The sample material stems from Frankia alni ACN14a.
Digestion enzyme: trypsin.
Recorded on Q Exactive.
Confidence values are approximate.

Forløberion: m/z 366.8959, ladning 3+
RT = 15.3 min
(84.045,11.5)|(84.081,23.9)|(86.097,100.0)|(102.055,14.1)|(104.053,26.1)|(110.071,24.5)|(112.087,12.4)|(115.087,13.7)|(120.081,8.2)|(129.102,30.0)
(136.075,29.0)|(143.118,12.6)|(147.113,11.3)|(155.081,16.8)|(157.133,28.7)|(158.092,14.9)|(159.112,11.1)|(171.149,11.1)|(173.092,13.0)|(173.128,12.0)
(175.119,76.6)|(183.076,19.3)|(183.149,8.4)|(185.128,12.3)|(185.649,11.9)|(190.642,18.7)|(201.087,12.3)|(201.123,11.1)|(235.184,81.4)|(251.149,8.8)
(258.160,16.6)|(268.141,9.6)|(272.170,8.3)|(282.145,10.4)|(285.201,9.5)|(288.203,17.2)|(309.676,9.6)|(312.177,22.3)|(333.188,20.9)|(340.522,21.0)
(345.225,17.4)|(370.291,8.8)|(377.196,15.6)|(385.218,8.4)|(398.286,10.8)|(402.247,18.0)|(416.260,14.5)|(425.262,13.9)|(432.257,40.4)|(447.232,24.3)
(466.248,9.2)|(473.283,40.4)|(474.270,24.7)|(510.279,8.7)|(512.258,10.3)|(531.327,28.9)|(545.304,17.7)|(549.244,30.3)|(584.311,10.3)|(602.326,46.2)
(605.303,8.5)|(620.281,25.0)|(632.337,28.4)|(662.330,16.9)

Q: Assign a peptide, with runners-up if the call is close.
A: RKLVEANLR (confident)

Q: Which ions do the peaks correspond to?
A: {"y1 +R": 175.119, "y2 +L": 288.203, "y3 +N": 402.247, "y4 +A": 473.283, "y5 +E": 602.326, "b2 +RK": 285.201, "b3 +L": 398.286, "y1-NH3": 158.092, "y3-NH3": 385.218, "y5-H2O": 584.311, "b3-H2O++": 190.642, "a3": 370.291, "E-H2O immonium": 84.045, "K-NH3 immonium": 84.081, "L/I immonium": 86.097, "E immonium": 102.055, "R-NH3 immonium": 112.087}

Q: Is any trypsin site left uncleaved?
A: Total missed: 2 (after R1 and K2).

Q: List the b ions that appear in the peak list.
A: b2 and b3.

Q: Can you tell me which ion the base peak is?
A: For m/z 86.097, the assignment is L/I immonium: the immonium ion of leucine or isoleucine.

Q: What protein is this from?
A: RNA polymerase sigma factor SigA (rpoD, Q0RP58), residues 174 to 182.